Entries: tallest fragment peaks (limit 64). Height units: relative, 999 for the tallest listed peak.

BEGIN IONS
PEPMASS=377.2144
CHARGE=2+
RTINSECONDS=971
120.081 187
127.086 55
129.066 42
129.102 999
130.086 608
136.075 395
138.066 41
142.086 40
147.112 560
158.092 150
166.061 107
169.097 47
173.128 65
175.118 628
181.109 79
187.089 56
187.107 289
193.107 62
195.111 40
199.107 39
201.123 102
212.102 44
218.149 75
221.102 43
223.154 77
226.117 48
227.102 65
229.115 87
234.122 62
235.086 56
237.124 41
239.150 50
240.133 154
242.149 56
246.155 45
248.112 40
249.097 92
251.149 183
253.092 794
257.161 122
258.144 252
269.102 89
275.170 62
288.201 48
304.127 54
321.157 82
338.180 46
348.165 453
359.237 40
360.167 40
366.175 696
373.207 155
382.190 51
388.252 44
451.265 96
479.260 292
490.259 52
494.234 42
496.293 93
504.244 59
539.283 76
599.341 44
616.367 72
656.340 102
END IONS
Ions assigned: [(147.112, "y1"), (275.170, "y3"), (388.252, "y4"), (599.341, "y6"), (366.175, "b4"), (479.260, "b5"), (129.102, "y1-H2O"), (130.086, "y1-NH3"), (187.107, "y2-NH3"), (257.161, "y3-H2O"), (258.144, "y3-NH3"), (234.122, "b3-H2O"), (348.165, "b4-H2O"), (127.086, "a2"), (338.180, "a4"), (451.265, "a5"), (242.149, "int IAG")]
Hits:
1) GPPNIAGK | 0.95
PTMs: none
Monoisotopic mass: 752.4181 Da
Precursor mass error: -5.1 ppm
Intensity explained: 49%
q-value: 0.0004
From protein: Oxygen-regulated protein 1 (Rp1, P56716)
Position in protein: 679-686
Taxon: Mus musculus
Precursor neutral mass: 752.414 Da

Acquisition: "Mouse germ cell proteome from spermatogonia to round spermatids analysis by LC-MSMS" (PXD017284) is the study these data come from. This sample is of Mus musculus origin. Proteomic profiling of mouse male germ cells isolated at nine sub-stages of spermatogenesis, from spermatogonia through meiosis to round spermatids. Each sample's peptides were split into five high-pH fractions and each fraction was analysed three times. Conditions of this sample: material: male germ cells; fraction: fraction 1. The peptides result from digestion with trypsin. MS instrument: Q Exactive HF | fragmentation: HCD.